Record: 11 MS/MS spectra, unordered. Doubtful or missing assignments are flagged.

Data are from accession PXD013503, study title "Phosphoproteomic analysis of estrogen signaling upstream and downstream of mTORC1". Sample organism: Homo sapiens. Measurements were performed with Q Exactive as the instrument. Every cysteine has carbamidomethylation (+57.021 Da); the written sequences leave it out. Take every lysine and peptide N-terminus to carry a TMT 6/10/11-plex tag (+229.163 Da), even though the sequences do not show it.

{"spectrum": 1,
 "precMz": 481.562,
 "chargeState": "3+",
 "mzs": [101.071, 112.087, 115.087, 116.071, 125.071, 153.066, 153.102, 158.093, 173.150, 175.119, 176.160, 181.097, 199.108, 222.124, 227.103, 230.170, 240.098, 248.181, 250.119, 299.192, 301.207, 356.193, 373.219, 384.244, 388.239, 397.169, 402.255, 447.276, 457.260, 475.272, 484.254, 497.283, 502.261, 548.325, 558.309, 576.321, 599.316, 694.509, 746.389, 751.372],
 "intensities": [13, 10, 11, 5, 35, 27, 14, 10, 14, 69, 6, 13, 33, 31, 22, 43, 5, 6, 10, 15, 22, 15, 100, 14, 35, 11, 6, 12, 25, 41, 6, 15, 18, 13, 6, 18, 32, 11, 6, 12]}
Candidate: ASSTST[Phospho]PEPTR (moderate); ASSTS[Phospho]TPEPTR (very low)
The site of the modification is ambiguous.
Peaks accounted for for the first candidate: y1 175.119; y3 373.219; y4 502.261; y5 599.316; b1 301.207; b2 388.239; b3 475.272; b4 576.321; y1-NH3 158.093; y3-NH3 356.193; y4-H2O 484.254; b3-H2O 457.260; b4-H2O 558.309; b6-H3PO4 746.389; a3 447.276; a4 548.325; internal-PT-H2O 181.097; internal-PT 199.108; internal-PE 227.103; Imm-R-NH3 112.087; cleaved tag 230.170

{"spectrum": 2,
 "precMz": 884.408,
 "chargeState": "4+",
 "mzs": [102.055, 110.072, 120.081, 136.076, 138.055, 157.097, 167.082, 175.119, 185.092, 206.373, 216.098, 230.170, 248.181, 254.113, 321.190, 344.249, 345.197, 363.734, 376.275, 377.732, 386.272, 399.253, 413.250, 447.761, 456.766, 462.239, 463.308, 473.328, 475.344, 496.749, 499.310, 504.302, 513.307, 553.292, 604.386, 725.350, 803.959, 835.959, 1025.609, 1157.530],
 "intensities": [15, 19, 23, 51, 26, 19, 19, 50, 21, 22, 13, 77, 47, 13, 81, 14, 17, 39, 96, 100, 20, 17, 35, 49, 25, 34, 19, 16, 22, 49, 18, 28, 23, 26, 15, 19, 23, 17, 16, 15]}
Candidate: none found

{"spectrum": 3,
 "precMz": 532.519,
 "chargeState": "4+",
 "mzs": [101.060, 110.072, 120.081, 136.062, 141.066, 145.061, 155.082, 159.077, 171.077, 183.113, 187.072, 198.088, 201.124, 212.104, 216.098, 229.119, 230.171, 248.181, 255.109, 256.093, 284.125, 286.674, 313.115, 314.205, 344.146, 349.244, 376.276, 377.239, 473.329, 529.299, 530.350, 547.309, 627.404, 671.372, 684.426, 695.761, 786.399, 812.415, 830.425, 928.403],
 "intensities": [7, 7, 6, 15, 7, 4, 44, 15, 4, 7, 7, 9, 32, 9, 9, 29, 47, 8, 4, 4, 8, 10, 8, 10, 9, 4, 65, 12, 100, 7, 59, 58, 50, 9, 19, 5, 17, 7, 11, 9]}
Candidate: no reliable match

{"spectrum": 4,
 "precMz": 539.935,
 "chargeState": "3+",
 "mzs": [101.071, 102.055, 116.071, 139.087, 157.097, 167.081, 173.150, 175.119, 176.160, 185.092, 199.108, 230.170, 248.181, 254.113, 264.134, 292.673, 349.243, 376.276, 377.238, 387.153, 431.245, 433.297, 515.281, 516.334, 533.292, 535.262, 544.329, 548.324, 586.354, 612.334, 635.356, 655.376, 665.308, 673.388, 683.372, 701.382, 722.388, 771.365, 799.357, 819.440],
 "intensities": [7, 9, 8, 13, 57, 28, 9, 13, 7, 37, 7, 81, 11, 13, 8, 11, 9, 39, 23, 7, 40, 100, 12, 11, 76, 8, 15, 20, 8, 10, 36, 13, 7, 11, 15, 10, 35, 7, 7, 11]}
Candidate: FSS[Phospho]PAPSSDGK (moderate); FS[Phospho]SPAPSSDGK (very low)
The site of the modification is ambiguous.
Peaks accounted for for the first candidate: y1 376.276; y2 433.297; y3 548.324; y4 635.356; y5 722.388; y6 819.440; b1 377.238; b5 799.357; b3-H3PO4 533.292; b5-H3PO4 701.382; a1 349.243; a5 771.365; internal-PS-CO 157.097; internal-PS-H2O 167.081; internal-PS 185.092; internal-PSSD 387.153; cleaved tag 230.170

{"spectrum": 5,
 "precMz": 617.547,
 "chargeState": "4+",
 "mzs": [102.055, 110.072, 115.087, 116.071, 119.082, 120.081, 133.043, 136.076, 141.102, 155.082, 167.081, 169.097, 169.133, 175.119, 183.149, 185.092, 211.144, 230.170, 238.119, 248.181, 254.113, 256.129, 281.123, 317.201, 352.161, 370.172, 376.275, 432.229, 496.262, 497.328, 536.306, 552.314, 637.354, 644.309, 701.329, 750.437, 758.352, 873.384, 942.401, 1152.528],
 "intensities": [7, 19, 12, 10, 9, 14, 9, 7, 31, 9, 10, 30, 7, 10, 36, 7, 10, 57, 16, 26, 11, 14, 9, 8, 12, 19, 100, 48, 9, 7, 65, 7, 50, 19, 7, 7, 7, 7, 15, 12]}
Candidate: no confident match

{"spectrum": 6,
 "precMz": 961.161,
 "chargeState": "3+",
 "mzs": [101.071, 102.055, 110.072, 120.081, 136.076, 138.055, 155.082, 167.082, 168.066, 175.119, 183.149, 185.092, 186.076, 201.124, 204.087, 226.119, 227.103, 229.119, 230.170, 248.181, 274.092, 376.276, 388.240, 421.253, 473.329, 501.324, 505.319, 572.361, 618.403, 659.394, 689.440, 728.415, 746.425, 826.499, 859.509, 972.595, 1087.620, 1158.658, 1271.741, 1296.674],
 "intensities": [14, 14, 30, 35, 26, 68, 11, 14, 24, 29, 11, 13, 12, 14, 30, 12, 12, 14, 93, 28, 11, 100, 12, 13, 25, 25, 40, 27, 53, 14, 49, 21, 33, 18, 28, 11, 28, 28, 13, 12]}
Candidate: no peptide assigned

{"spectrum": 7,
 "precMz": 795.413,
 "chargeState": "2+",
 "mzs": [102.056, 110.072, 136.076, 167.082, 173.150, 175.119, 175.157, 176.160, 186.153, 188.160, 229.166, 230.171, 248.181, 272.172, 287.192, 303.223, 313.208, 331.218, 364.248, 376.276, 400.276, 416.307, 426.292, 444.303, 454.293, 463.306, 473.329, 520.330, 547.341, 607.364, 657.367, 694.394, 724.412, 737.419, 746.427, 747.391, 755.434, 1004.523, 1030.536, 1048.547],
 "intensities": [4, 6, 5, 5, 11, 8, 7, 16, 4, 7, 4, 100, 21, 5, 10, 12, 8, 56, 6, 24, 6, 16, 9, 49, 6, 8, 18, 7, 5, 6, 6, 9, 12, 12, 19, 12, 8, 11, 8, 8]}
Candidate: TLPS[Phospho]TSSSGSK (low); TLPSTS[Phospho]SSGSK (very low); TLPST[Phospho]SSSGSK (very low)
The site of the modification is ambiguous.
Peaks accounted for for the first candidate: y1 376.276; y2 463.306; y3 520.330; y4 607.364; y5 694.394; b1 331.218; b2 444.303; y9-H3PO4 1048.547; b2-H2O 426.292; a1 303.223; a2 416.307; precursor-H3PO4²⁺ 746.427; cleaved tag 230.171

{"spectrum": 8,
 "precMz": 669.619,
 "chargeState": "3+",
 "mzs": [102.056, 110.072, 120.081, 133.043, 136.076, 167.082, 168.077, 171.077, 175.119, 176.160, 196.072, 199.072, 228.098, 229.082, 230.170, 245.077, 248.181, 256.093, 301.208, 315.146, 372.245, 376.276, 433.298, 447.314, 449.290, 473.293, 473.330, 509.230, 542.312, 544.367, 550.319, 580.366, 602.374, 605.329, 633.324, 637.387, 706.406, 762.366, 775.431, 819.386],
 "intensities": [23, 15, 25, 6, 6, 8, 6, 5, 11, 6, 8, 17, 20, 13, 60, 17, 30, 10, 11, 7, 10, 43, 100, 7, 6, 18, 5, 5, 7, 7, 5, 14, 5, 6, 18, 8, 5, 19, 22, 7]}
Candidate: none found

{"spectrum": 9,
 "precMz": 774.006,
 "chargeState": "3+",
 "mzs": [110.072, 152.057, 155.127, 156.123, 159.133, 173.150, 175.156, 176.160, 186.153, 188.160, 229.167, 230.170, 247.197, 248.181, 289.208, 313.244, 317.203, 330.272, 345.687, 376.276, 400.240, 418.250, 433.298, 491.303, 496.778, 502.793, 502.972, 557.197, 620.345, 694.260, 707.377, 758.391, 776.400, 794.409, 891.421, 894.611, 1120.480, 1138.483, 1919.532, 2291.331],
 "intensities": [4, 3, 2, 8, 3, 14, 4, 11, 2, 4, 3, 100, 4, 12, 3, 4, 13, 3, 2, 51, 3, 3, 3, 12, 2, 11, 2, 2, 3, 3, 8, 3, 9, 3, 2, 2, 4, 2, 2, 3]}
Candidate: STGKGDS[Phospho]CDS[Phospho]SEDK (high)
Peaks accounted for: y1 376.276; y2 491.303; y3 620.345; y4 707.377; b1 317.203; b2 418.250; b6²⁺ 502.793; y5-H3PO4 776.400; y6-H3PO4 891.421; b2-H2O 400.240; a1 289.208; cleaved tag 230.170

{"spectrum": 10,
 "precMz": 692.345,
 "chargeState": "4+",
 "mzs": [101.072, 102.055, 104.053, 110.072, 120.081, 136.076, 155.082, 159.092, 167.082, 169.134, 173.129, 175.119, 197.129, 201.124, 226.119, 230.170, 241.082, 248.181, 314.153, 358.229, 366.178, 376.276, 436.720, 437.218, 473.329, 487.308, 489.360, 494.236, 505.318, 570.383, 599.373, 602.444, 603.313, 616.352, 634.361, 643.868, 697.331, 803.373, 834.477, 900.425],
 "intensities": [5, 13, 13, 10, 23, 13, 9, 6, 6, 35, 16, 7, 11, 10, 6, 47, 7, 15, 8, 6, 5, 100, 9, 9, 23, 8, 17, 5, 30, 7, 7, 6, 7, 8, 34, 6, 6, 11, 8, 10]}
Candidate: no peptide assigned

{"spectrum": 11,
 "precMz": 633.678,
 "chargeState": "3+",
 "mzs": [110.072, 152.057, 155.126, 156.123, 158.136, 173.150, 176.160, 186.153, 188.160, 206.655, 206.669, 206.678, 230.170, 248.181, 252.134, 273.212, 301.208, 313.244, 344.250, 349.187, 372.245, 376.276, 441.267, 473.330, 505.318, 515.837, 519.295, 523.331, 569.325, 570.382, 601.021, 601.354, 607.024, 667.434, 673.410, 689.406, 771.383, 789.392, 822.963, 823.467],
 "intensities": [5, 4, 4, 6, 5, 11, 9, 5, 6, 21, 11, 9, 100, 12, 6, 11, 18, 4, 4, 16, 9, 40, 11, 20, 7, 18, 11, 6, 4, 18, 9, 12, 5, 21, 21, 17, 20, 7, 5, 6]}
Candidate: AAS[Phospho]QSDKPAEK (high); AASQS[Phospho]DKPAEK (very low)
The site of the modification is ambiguous.
Peaks accounted for for the first candidate: y1 376.276; y2 505.318; y4 673.410; y5²⁺ 515.837; b1 301.208; b2 372.245; b3-H3PO4 441.267; b4-H3PO4 569.325; b6-H3PO4 771.383; a1 273.212; a2 344.250; precursor-H3PO4³⁺ 601.021; cleaved tag 230.170; precursor-H3PO4³⁺ iso1 601.354